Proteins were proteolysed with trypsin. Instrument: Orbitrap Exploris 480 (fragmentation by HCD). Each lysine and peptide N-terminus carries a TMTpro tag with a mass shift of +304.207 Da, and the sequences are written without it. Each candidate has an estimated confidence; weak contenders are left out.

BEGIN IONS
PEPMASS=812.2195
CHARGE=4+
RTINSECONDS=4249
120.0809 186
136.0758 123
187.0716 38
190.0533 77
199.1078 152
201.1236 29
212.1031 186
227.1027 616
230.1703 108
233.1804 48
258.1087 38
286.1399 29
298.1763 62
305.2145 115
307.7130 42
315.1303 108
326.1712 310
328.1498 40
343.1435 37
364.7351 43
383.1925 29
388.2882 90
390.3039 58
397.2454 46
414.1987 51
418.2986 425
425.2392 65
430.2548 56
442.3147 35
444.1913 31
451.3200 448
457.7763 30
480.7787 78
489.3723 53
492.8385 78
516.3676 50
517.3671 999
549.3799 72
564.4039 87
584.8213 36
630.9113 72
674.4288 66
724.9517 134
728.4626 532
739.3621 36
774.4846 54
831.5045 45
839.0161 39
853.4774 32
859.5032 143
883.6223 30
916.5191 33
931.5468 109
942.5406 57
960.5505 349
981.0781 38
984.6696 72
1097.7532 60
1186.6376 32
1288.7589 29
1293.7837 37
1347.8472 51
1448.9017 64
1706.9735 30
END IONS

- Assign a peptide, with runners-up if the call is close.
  {"LVPNMTPEVVGEQVTSYLTKK": 0.99}

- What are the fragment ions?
  136.0758 = imm. Y | 187.0716 = internal-GE | 199.1078 = internal-TP | 201.1236 = internal-VT | 212.1031 = internal-PN | 227.1027 = internal-PE | 258.1087 = internal-EQ | 286.1399 = internal-VGE | 305.2145 = cleaved tag | 315.1303 = internal-GEQ | 326.1712 = internal-PEV | 328.1498 = internal-TPE | 343.1435 = internal-PNM | 390.3039 = a1 | 414.1987 = internal-VGEQ | 418.2986 = b1 | 425.2392 = internal-PEVV | 442.3147 = y2(2+) | 444.1913 = internal-PNMT | 451.3200 = y1 | 489.3723 = a2 | 492.8385 = y3(2+) | 517.3671 = b2 | 549.3799 = y4(2+) | 630.9113 = y5(2+) | 674.4288 = y6(2+) | 724.9517 = y7(2+) | 728.4626 = b4 | 774.4846 = y8(2+) | 831.5045 = a5 | 859.5032 = b5 | 883.6223 = y2 | 931.5468 = y11(2+) | 942.5406 = b6-18 | 960.5505 = b6 | 981.0781 = y12(2+) | 984.6696 = y3 | 1097.7532 = y4 | 1186.6376 = b8 | 1347.8472 = y6 | 1448.9017 = y7